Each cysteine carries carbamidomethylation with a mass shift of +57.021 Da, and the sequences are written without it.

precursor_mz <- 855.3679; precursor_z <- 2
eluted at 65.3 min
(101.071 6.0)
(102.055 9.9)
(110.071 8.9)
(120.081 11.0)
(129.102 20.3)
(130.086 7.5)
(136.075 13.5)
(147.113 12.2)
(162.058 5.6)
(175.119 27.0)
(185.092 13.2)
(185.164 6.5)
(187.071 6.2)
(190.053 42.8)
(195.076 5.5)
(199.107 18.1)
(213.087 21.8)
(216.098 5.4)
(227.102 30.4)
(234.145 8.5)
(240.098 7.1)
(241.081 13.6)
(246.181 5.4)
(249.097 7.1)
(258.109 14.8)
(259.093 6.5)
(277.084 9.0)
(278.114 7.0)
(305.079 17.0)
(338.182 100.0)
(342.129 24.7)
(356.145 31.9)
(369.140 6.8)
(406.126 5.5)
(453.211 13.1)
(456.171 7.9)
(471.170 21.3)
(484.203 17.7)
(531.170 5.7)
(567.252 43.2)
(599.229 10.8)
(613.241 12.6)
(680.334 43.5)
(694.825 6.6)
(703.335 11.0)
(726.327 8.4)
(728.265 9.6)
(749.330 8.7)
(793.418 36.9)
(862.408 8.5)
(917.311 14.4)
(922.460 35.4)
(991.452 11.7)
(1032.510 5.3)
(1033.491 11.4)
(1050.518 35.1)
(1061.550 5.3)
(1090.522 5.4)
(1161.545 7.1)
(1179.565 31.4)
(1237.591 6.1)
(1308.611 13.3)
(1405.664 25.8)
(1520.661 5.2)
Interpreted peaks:
m/z 175.119: y1 +R
m/z 338.182: y2 +Y
m/z 453.211: y3 +D
m/z 567.252: y4 +N
m/z 680.334: y5 +L
m/z 793.418: y6 +L
m/z 922.460: y7 +E
m/z 1050.518: y8 +Q
m/z 1179.565: y9 +E
m/z 1308.611: y10 +E
m/z 1405.664: y11 +P
m/z 703.335: y11^2
m/z 1520.661: y12 +D
m/z 190.053: b1 +[Acetyl]-M[Oxidation]
m/z 305.079: b2 +D
m/z 531.170: b4 +PE
m/z 917.311: b7 +EQE
m/z 1032.510: y8-18
m/z 1033.491: y8-17
m/z 1161.545: y9-18
m/z 694.825: y11-17^2
m/z 241.081: b2-64
m/z 162.058: a1
m/z 277.084: a2
m/z 185.092: int(DP-28)
m/z 199.107: int(PE-28)
m/z 213.087: int(DP)
m/z 227.102: int(PE)
m/z 240.098: int(EQ-18)
m/z 258.109: int(EQ)
m/z 259.093: int(EE)
m/z 342.129: int(DPE)
m/z 356.145: int(PEE)
m/z 471.170: int(DPEE)
m/z 484.203: int(PEEQ)
m/z 613.241: int(PEEQE)
m/z 726.327: int(PEEQEL)
m/z 101.071: immonium Q
m/z 102.055: immonium E
m/z 136.075: immonium Y
Call: [Acetyl]-M[Oxidation]DPEEQELLNDYR
Reliability: 0.99
Formula: C71H108N18O29S
Calculated mass: 1708.7250 Da
Error: -2.2 ppm

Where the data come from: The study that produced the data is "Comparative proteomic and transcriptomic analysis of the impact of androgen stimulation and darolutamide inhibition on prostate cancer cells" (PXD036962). Source species: Homo sapiens. Conditions of this sample: strain: VCaP; material: prostate cancer cell line. Digestion: trypsin. Instrument = Q Exactive Plus; fragmentation = HCD.